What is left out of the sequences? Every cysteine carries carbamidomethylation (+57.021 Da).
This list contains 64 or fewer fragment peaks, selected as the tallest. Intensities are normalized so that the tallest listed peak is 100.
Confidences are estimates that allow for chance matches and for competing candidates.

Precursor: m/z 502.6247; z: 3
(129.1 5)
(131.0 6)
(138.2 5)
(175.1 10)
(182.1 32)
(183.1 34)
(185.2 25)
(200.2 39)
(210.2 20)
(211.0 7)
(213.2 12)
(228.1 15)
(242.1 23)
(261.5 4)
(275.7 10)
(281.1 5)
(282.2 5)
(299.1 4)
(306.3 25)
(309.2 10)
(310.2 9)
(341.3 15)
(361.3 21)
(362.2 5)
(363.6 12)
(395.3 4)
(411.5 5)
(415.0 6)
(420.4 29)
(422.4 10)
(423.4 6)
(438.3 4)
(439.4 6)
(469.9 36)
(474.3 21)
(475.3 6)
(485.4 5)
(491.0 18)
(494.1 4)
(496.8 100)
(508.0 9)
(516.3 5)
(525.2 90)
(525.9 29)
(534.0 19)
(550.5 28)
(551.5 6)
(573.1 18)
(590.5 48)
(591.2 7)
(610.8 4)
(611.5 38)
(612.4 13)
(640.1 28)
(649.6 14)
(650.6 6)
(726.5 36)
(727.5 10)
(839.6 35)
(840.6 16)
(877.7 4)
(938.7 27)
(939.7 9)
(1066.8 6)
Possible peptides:
1. QVVLQVLDHLWR | 99%
Modifications: none; Precursor mass error: +0.6 ppm; Backbone bonds with an ion: 10 of 11; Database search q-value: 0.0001; Protein match: Protein translocase subunit SecA (secA, B7KUB4); Species: Methylorubrum extorquens
Assignments:
y1	175.1
a2	200.2
b2-H2O	210.2
b2	228.1
y4++	306.3
y2	361.3
y2 isotope	362.2
y6-H2O++	411.5
y6++	420.4
b4-H2O	422.4
b8-H2O++	439.4
y7++	469.9
y3	474.3
y3 isotope	475.3
prec-H2O+++	496.8
b9-H2O++	508.0
y8++	534.0
b5-H2O	550.5
y9++	590.5
y4	611.5
y4 isotope	612.4
y10++	640.1
b6-H2O	649.6
b6-H2O isotope	650.6
y5	726.5
y5 isotope	727.5
y6	839.6
y6 isotope	840.6
b8-H2O	877.7
y7	938.7
y7 isotope	939.7
y8	1066.8

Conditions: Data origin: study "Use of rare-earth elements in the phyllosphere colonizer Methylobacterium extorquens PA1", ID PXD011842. In terms of species, the sample is from Methylorubrum extorquens PA1. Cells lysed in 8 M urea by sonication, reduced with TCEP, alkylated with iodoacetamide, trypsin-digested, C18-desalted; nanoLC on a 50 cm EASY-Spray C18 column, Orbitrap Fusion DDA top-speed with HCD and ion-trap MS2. Conditions of this sample: strain: PA1; material: bacterial cells. Proteolysis was carried out with trypsin. Instrument = Orbitrap Fusion; fragmentation = HCD. Expect fragment mass errors of up to 0.5 m/z.